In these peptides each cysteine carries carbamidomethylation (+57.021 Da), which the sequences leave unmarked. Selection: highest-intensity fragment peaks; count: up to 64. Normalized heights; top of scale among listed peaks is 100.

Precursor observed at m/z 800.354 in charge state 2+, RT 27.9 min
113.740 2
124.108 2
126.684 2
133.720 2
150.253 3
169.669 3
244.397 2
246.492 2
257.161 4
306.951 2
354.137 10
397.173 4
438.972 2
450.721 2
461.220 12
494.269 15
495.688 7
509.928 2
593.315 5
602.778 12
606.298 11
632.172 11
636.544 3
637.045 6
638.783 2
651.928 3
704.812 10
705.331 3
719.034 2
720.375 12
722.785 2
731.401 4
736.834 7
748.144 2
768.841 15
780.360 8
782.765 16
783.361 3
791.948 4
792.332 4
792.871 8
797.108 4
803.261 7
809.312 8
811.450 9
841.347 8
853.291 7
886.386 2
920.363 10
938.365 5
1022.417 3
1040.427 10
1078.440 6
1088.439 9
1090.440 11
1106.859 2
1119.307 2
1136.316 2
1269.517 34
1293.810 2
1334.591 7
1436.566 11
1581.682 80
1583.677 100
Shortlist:
* QHFVY(ph)DHVFAEK (0.90)
Modifications: phosphorylation on Y5
Formula: C72H99N18O22P
Share of listed intensity explained: 10%
Bonds covered: 3 of 11
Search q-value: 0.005
Assigned peaks: 494.269: y4; 495.688: b7-NH3^2; 853.291: b6-NH3; 1088.439: y8; 1334.591: y10; 1436.566: b11-NH3

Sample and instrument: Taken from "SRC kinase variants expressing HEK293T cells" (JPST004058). This one is from Homo sapiens. Sample conditions: strain: HEK293T; material: cell lysate; extract: TiO2 phosphopeptide enrichment. The digest was prepared with trypsin.